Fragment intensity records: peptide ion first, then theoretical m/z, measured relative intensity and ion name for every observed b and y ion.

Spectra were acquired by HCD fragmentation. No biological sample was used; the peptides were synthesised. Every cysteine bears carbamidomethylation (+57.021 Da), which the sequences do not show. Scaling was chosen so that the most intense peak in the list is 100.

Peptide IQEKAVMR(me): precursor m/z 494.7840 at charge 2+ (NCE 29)
189.135 -- 12 = y1
242.150 -- 33 = b2
309.691 -- 2 = y5^2+
320.175 -- 5 = y2
371.193 -- 7 = b3
374.213 -- 5 = y6^2+
419.243 -- 10 = y3
438.242 -- 24 = y7^2+
490.281 -- 29 = y4
570.325 -- 2 = b5
618.376 -- 29 = y5
747.418 -- 100 = y6
875.477 -- 10 = y7

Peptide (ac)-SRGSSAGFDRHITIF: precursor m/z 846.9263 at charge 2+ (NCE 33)
279.170 -- 9 = y2
286.151 -- 42 = b2
343.172 -- 8 = b3
430.204 -- 4 = b4
454.199 -- 3 = b9^2+
517.237 -- 8 = b5
532.249 -- 28 = b10^2+
588.274 -- 13 = b6
600.779 -- 20 = b11^2+
630.361 -- 14 = y5
645.295 -- 8 = b7
657.321 -- 13 = b12^2+
707.845 -- 24 = b13^2+
764.387 -- 45 = b14^2+
782.405 -- 3 = y14^2+
786.462 -- 82 = y6
792.363 -- 10 = b8
901.489 -- 5 = y7
907.390 -- 100 = b9
1063.492 -- 8 = b10
1105.579 -- 9 = y9
1176.616 -- 10 = y10
1263.648 -- 5 = y11
1350.680 -- 5 = y12
1407.702 -- 17 = y13

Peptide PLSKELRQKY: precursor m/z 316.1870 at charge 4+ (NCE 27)
182.081 -- 31 = y1
211.144 -- 31 = b2
213.639 -- 7 = b4^2+
278.160 -- 5 = b5^2+
297.672 -- 10 = y4^2+
298.176 -- 24 = b3
310.176 -- 5 = y2
318.191 -- 5 = b8^3+
351.201 -- 29 = y8^3+
354.214 -- 52 = y5^2+
360.889 -- 14 = b9^3+
388.896 -- 71 = y9^3+
418.735 -- 48 = y6^2+
426.271 -- 2 = b4
476.782 -- 2 = b8^2+
482.782 -- 29 = y7^2+
526.298 -- 100 = y8^2+
594.336 -- 5 = y4
707.420 -- 10 = y5
836.462 -- 21 = y6

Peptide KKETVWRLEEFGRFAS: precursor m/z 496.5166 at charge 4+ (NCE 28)
106.050 -- 31 = y1
129.102 -- 20 = b2^2+
177.087 -- 4 = y2
244.147 -- 1 = b4^2+
257.197 -- 4 = b2
293.682 -- 10 = b5^2+
310.184 -- 2 = b7^3+
324.155 -- 1 = y3
342.677 -- 16 = y6^2+
386.240 -- 3 = b3
390.893 -- 6 = b9^3+
433.907 -- 12 = b10^3+
464.772 -- 2 = b7^2+
480.257 -- 6 = y4
487.287 -- 6 = b4
521.314 -- 2 = b8^2+
528.261 -- 2 = y9^2+
537.278 -- 90 = y5
553.970 -- 11 = b13^3+
585.835 -- 26 = b9^2+
602.993 -- 14 = b14^3+
606.312 -- 15 = y10^2+
618.988 -- 3 = y15^3+
626.672 -- 60 = b15^3+
650.356 -- 76 = b10^2+
684.346 -- 31 = y6
699.352 -- 100 = y11^2+
723.891 -- 2 = b11^2+
748.886 -- 5 = y12^2+
799.410 -- 1 = y13^2+
813.389 -- 5 = y7

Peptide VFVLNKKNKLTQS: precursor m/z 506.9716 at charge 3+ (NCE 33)
106.050 -- 17 = y1
234.108 -- 10 = y2
247.144 -- 50 = b2
335.156 -- 8 = y3
346.213 -- 5 = b3
448.240 -- 2 = y4
473.788 -- 5 = y8^2+
530.809 -- 22 = y9^2+
587.351 -- 45 = y10^2+
636.885 -- 100 = y11^2+
690.378 -- 8 = y6
710.420 -- 73 = y12^2+
818.473 -- 12 = y7
946.568 -- 6 = y8
1060.611 -- 7 = y9
1173.695 -- 3 = y10

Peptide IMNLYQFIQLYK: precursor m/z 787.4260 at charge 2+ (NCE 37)
147.113 -- 34 = y1
245.132 -- 79 = b2
310.176 -- 41 = y2
359.175 -- 100 = b3
406.239 -- 4 = y6^2+
423.260 -- 25 = y3
472.259 -- 9 = b4
551.319 -- 35 = y4
664.403 -- 30 = y5
811.471 -- 25 = y6
910.449 -- 5 = b7
939.530 -- 21 = y7
1102.593 -- 32 = y8
1215.677 -- 5 = y9
1329.720 -- 7 = y10